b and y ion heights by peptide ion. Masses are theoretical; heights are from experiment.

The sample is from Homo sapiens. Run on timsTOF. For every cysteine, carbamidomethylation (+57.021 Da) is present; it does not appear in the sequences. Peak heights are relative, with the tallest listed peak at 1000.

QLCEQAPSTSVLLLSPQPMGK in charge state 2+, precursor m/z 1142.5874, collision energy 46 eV
[
402.181,1000 [b3]
657.339,833 [y6]
659.282,775 [b5]
730.319,688 [b6]
744.371,464 [y7]
857.455,659 [y8]
970.539,500 [y9]
]

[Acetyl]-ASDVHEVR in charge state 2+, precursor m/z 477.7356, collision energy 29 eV
[
274.187,77 [y2]
316.114,458 [b3]
403.230,268 [y3]
540.289,1000 [y4]
552.241,65 [b5]
639.357,134 [y5]
681.284,137 [b6]
754.384,260 [y6]
780.352,72 [b7]
841.416,238 [y7]
]

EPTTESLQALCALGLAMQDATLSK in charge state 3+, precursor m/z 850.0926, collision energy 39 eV
[
429.198,591 [b4]
447.223,403 [y8^2]
519.314,522 [y5]
539.284,472 [y10^2]
558.241,572 [b5]
634.341,289 [y6]
645.273,1000 [b6]
758.357,629 [b7]
762.399,314 [y7]
886.415,535 [b8]
893.440,553 [y8]
957.452,547 [b9]
964.477,409 [y9]
1070.536,503 [b10]
1077.561,151 [y10]
1134.582,509 [y11]
1247.666,616 [y12]
1301.604,358 [b12]
]

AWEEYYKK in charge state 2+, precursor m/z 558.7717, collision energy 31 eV
[
258.124,186 [b2]
275.208,116 [y2]
387.166,99 [b3]
438.271,194 [y3]
516.209,51 [b4]
601.334,138 [y4]
679.272,37 [b5]
730.377,396 [y5]
842.336,37 [b6]
859.420,1000 [y6]
1045.499,37 [y7]
]